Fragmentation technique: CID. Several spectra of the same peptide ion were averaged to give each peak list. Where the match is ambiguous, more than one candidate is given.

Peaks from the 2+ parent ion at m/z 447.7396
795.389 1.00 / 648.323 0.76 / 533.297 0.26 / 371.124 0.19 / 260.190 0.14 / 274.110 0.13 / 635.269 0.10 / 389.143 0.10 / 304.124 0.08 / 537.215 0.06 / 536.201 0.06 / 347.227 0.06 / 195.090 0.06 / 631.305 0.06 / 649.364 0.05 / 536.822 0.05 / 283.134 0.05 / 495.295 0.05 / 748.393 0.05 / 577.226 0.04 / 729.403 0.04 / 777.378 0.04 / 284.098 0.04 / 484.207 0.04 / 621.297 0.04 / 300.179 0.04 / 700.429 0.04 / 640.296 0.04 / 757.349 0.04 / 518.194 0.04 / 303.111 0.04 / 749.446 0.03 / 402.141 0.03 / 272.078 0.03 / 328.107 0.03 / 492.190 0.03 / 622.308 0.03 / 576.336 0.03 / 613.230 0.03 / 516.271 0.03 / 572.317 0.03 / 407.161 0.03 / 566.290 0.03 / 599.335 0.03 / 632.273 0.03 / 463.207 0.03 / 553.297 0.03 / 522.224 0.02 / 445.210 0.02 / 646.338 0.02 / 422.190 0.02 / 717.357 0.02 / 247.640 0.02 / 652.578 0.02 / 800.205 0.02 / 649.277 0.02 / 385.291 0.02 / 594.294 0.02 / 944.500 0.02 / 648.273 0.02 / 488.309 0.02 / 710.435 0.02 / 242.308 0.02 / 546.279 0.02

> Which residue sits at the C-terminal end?
K, that is, lysine.

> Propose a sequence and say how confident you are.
{"VFDWSLK": "99%"}

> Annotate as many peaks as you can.
795.389 [y6] | 648.323 [y5] | 533.297 [y4] | 371.124 [internal DWS-H2O] | 260.190 [y2] | 274.110 [internal WS] | 635.269 [b5] | 389.143 [internal DWS] | 536.201 [internal FDWS] | 347.227 [y3] | 631.305 [y5-NH3] | 777.378 [y6-H2O] | 516.271 [y4-NH3]

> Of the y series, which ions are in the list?
y2, y3, y4, y5 and y6.

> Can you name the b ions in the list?
b5.